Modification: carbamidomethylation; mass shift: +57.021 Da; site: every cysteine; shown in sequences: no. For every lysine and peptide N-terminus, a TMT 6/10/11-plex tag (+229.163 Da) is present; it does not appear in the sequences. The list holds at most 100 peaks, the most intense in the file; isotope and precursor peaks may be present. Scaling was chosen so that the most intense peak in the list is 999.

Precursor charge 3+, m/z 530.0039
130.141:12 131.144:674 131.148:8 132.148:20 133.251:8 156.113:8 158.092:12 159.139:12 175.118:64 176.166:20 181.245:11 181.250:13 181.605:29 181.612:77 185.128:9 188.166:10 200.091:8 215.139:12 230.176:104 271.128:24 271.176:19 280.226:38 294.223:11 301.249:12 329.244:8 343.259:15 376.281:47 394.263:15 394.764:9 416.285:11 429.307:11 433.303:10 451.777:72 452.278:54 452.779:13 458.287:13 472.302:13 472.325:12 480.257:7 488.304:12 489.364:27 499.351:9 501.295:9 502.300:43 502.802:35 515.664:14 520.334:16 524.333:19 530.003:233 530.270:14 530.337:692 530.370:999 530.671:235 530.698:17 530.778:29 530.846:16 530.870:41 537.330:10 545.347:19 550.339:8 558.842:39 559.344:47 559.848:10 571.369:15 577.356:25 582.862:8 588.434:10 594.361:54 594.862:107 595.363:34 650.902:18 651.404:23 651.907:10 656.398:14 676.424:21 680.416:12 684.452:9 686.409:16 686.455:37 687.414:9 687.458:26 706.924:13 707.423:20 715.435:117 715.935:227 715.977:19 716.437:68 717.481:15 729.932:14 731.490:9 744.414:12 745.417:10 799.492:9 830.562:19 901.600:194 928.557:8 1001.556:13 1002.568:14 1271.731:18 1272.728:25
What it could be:
1. KAEDTLALLR, probability 99%
Protein match: Recombination-associated protein RdgC (rdgC, Q8XEA1)
Order taken from the database: A2-E3
Annotation:
reporter ion 131.14
prec^3+ 530.00
b4^2+ 451.78
y1 175.12
b7^2+ 594.36
b4^2+ isotope 452.28
b6^2+ isotope 559.34
b5^2+ 502.30
b6^2+ 558.84
y6 686.46
b5^2+ isotope 502.80
y6 isotope 687.46
b8^2+ isotope 651.40
reporter ion isotope 132.15
y2-17 271.18
prec-17^3+ 524.33
b8^2+ 650.90
b3^2+ 394.26
y9 isotope 1002.57
y9 1001.56
b4^2+ 2nd isotope 452.78
reporter ion 130.14
y4 472.33
y1-17 158.09
b1^2+ 294.22
b6^2+ 2nd isotope 559.85
b8^2+ 2nd isotope 651.91
b3^2+ isotope 394.76
y9^2+ 501.30
reporter ion 131.15

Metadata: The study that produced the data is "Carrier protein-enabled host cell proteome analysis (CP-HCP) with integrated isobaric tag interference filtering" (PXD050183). This sample is of Escherichia coli origin. Experimental condition: strain: DH5-alpha; material: cell lysate digest; medium: LB broth. Protease used: trypsin. Fragment spectra were generated by HCD and measured on Orbitrap Fusion.